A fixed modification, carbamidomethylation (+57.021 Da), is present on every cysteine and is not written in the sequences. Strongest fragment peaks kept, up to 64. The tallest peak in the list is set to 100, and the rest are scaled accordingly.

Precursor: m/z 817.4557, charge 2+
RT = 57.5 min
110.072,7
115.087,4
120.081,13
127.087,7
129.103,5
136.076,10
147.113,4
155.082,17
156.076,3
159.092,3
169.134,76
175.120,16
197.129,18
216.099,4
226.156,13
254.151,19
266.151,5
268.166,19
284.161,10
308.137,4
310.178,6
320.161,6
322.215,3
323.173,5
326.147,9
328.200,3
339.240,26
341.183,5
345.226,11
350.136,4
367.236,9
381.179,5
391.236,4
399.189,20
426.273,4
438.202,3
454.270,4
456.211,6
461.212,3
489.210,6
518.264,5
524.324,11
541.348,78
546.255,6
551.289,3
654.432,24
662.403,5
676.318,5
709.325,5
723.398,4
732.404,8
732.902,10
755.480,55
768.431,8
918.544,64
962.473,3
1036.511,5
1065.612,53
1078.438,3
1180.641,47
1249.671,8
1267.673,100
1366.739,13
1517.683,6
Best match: LGPVSDFYTLPVGIR
Confidence: firm
Modifications: none; Molecular formula: C77H120N18O21; Theoretical neutral mass: 1632.8875 Da; Precursor mass error: +5.7 ppm; Protein match: Beta-glucuronidase (GUSB, P08236); Residues: 313-327; Observed mass: 1632.897 Da
Matched peaks:
- 120.081: F immonium
- 127.087: internal GP-CO
- 136.076: Y immonium
- 155.082: internal GP
- 169.134: internal PV-CO
- 175.120: y1
- 197.129: internal PV
- 254.151: internal GPV
- 266.151: internal PVS-H2O
- 268.166: b3
- 284.161: internal PVS
- 328.200: y3-NH3
- 339.240: a4
- 341.183: internal GPVS
- 345.226: y3
- 350.136: internal SDF
- 367.236: b4
- 399.189: internal PVSD
- 426.273: a5
- 454.270: b5
- 524.324: y5-NH3
- 541.348: y5
- 546.255: internal PVSDF
- 551.289: b6-H2O
- 654.432: y6
- 709.325: internal PVSDFY
- 723.398: y13-H2O 2+
- 732.404: y13 2+
- 732.902: y13 2+ iso1
- 755.480: y7
- 918.544: y8
- 962.473: b9-H2O
- 1065.612: y9
- 1180.641: y10
- 1249.671: y11-H2O
- 1267.673: y11
- 1366.739: y12

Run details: The sample under study is from Homo sapiens. The fragments were produced by HCD.